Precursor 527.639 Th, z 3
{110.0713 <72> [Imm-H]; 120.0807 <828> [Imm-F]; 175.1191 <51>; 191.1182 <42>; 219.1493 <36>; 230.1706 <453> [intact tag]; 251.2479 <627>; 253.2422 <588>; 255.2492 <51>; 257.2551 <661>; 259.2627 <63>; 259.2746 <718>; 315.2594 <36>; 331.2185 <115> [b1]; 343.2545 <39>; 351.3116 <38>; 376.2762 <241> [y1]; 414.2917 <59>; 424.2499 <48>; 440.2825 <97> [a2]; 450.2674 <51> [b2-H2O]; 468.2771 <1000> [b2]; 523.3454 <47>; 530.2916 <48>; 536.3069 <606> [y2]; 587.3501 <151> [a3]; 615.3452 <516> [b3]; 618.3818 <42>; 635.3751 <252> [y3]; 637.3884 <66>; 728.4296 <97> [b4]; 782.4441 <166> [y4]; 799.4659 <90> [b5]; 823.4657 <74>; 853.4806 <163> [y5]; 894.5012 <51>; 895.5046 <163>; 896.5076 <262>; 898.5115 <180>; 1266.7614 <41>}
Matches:
1) (tmt)-THFIAFVC(cam)K(tmt) - almost certain
Modified residues: a TMT 6/10/11-plex tag on the N-terminus, carbamidomethylation on C8 and a TMT 6/10/11-plex tag on K9
Theoretical neutral mass: 1579.8951 Da
Intensity explained: 55%
Bonds covered: 8 of 8
Measured neutral mass: 1579.895 Da
Residues the ladder does not order: none

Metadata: Material from Mytilus galloprovincialis was analysed. Recorded for this sample: run type: fraction series; material: gills; mixed conditions: control, solvent control (acetone) and TDCPP 10 µg/L at 7 and 28 days; extract: high pH reversed-phase peptide fraction; fraction: fraction 8. Digest: trypsin. The mass spectrometer was LTQ Orbitrap Elite.